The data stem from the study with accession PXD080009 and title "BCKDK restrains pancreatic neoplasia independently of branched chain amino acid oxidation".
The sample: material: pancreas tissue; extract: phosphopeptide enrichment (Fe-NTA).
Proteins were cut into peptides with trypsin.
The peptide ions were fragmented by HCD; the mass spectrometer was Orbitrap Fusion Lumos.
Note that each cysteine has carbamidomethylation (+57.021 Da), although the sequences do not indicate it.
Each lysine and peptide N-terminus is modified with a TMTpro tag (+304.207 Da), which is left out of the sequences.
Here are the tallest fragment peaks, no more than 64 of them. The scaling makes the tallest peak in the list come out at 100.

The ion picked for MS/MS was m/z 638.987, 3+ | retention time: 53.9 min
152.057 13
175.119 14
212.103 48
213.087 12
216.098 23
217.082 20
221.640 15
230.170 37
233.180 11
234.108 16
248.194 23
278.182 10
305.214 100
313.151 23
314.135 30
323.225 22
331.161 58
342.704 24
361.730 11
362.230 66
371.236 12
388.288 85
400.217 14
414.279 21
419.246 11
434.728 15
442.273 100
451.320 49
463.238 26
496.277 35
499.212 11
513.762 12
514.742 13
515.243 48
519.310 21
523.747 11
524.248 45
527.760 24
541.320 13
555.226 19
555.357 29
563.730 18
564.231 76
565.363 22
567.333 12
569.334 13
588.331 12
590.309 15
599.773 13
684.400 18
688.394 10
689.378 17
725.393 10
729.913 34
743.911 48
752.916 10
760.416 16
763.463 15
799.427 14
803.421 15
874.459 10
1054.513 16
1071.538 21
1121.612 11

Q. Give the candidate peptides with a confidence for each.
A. HIEDS[Phospho]GEKPNT
Reliability: high, 99%

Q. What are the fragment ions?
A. y2 = 234.108, y3 = 331.161, y4 = 763.463, b1 = 442.273, b1^2 = 221.640, b2 = 555.357, b2^2 = 278.182, b3 = 684.400, b3^2 = 342.704, b4 = 799.427, b4^2 = 400.217, y2-18 = 216.098, y2-17 = 217.082, y3-18 = 313.151, y3-17 = 314.135, b5-98^2 = 434.728, b6-98^2 = 463.238, b7-98 = 1054.513, b7-98^2 = 527.760, b8-98^2 = 743.911, a1 = 414.279, whole tag = 305.214

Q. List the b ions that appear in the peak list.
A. b1, b2, b3 and b4.

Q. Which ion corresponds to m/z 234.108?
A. m/z 234.108: y2, the last 2 residues (NT), charge 1+.

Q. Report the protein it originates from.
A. Secretogranin-1 (Chgb, P16014), residues 186 to 196.

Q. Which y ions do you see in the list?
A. y2, y3 and y4.